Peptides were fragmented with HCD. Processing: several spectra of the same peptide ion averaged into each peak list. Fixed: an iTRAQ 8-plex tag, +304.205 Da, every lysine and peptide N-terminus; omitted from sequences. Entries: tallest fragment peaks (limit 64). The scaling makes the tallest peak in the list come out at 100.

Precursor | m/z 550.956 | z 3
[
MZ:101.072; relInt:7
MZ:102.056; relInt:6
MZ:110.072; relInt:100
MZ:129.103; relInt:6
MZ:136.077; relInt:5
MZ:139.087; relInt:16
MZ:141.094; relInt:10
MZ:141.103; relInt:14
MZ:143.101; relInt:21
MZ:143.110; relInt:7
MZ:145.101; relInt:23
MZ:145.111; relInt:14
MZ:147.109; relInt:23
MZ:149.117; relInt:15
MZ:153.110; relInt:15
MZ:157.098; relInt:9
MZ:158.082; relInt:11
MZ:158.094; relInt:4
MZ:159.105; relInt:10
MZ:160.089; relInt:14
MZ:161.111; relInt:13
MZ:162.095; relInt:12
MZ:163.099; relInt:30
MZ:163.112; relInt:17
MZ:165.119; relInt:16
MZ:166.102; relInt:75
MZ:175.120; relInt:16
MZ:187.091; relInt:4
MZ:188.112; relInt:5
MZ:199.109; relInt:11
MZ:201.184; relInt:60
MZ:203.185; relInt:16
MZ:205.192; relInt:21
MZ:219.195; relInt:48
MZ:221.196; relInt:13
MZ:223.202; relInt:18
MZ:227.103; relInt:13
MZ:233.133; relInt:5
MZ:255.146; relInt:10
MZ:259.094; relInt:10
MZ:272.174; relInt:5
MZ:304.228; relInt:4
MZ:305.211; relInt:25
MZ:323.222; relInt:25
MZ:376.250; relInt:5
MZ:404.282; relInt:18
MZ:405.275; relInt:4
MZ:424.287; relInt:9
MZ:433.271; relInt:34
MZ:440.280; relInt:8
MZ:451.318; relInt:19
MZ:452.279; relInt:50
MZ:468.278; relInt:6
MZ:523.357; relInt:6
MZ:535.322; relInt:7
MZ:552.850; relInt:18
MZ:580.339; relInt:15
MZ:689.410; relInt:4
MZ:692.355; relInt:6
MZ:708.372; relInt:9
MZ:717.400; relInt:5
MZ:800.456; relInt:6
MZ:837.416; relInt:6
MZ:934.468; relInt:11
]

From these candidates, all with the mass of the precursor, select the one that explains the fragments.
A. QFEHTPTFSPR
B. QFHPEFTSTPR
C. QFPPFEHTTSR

QFHPEFTSTPR, option B. How many b and y ions does each candidate match? 4 for A, 8 for B and 3 for C.

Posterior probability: 99%
Assigned peaks:
| m/z | ion |
|---|---|
| 110.07 | imm. H |
| 433.27 | b1 |
| 305.21 | whole tag |
| 175.12 | y1 |
| 580.34 | b2 |
| 934.47 | y8 |
| 255.15 | y2-NH3 |
| 708.37 | y6 |
| 101.07 | imm. Q |
| 102.06 | imm. E |
| 837.42 | y7 |
| 717.40 | b3 |
| 272.17 | y2 |
| 689.41 | a3 |
| 405.28 | a1 |
| 158.09 | y1-NH3 |